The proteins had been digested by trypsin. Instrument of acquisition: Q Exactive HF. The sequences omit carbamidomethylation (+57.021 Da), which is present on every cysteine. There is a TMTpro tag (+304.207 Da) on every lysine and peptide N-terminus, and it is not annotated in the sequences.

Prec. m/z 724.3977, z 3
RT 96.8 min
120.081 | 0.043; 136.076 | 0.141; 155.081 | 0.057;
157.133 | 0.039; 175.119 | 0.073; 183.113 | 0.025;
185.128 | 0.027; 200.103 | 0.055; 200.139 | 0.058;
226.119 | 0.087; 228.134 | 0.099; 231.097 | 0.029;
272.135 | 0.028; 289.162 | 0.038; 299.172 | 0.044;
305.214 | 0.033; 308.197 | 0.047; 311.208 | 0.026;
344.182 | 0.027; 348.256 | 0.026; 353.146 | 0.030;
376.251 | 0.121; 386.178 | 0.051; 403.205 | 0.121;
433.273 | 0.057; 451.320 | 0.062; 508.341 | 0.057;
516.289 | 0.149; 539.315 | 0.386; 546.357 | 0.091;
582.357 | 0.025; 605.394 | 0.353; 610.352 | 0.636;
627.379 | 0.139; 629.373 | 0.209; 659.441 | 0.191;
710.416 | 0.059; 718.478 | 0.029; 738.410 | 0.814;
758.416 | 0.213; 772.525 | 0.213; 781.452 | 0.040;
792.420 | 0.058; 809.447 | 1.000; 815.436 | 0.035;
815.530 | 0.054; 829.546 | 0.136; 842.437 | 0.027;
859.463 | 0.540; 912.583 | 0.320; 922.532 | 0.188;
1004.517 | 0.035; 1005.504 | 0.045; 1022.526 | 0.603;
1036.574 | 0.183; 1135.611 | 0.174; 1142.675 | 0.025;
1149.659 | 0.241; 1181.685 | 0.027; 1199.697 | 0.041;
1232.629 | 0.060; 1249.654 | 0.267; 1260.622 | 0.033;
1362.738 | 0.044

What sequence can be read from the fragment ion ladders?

The precursor appears at m/z 724.3977 with charge 3+; its neutral mass is 2170.171 Da.

y ions: C-terminus first, starting mass water plus a proton (19.018):
y1 175.119: +156.101 = R
y2 289.162: +114.043 = N
y3 403.205: +114.043 = N
y4 516.289: +113.084 = L/I
y5 629.373: +113.084 = L/I
y6 758.416: +129.043 = E
y7 859.463: +101.047 = T
y8 1022.526: +163.063 = Y
y9 1135.611: +113.085 = L/I
y10 1249.654: +114.043 = N
y11 1362.738: +113.084 = L/I
Whole peptide (MH+) minus the last y ion: 808.44 = a gap that this step does not resolve

b ladder from the N-terminus, baseline proton = 1.007:
b1 376.251: +375.244 = A with the terminal +304.21
b2 539.315: +163.064 = Y
b3 610.352: +71.037 = A
b4 738.410: +128.058 = Q
b5 809.447: +71.037 = A
b6 922.532: +113.085 = L/I
b7 1036.574: +114.042 = N
b8 1149.659: +113.085 = L/I

Record: peptide AYAQALNLYTELLNNR, matched; mass 2170.171 Da, calculated. The ladders do not distinguish L from I.

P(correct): 0.99
Matched peaks:
- b5, 809.447
- b4, 738.410
- b3, 610.352
- y8, 1022.526
- y7, 859.463
- b2, 539.315
- y10, 1249.654
- b8, 1149.659
- y6, 758.416
- y5, 629.373
- b6, 922.532
- b7, 1036.574
- y9, 1135.611
- y4, 516.289
- imm. Y, 136.076
- y3, 403.205
- b1, 376.251
- LN internal, 228.134
- y1, 175.119
- y10-NH3, 1232.629
- a4, 710.416
- LN-CO internal, 200.139
- b5-NH3, 792.420
- AQ internal, 200.103
- y3-NH3, 386.178
- y8-NH3, 1005.504
- y11, 1362.738
- ALN internal, 299.172
- a5, 781.452
- AL-CO internal, 157.133
- y2, 289.162
- y8-H2O, 1004.517
- intact tag, 305.214
- TE internal, 231.097
- y2-NH3, 272.135
- TEL internal, 344.182
- AL internal, 185.128
- y7-NH3, 842.437
- a1, 348.256
- a3, 582.357